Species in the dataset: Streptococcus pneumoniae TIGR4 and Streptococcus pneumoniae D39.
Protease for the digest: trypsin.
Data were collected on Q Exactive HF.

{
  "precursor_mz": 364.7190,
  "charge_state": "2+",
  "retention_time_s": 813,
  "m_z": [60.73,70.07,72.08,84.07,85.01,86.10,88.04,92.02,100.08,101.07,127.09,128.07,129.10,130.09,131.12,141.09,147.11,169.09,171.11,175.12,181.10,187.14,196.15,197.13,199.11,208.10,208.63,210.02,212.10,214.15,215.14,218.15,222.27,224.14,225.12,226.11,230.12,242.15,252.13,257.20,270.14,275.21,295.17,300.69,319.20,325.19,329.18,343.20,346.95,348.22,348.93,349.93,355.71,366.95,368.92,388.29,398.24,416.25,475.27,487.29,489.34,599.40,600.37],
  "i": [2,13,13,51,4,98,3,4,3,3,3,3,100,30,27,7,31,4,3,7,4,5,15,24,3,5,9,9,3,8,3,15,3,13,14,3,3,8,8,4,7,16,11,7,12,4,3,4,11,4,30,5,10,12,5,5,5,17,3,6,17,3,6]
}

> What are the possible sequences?
QLAPTAK (high)

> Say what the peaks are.
147.11 is y(1)+; 218.15 is y(2)+; 319.20 is y(3)+; 416.25 is y(4)+; 208.63 is y(4)++; 487.29 is y(5)+; 600.37 is y(6)+; 300.69 is y(6)++; 242.15 is b(2)+; 129.10 is y(1)-H2O+; 130.09 is y(1)-NH3+; 398.24 is y(4)-H2O+; 224.14 is b(2)-H2O+; 225.12 is b(2)-NH3+; 295.17 is b(3)-H2O+; 101.07 is a(1)+; 214.15 is a(2)+; 355.71 is p-H2O++; 171.11 is internal-PT-CO; 181.10 is internal-PT-H2O; 199.11 is internal-PT; 70.07 is imm. P; 86.10 is imm. L/I

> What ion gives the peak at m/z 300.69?
Peak at m/z 300.69, assigned y(6)++: the last 6 residues (LAPTAK), charge 2+.

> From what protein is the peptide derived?
Endonuclease MutS2 (mutS2, Q04M67, Streptococcus pneumoniae), residues 33 to 39.

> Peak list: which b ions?
b2.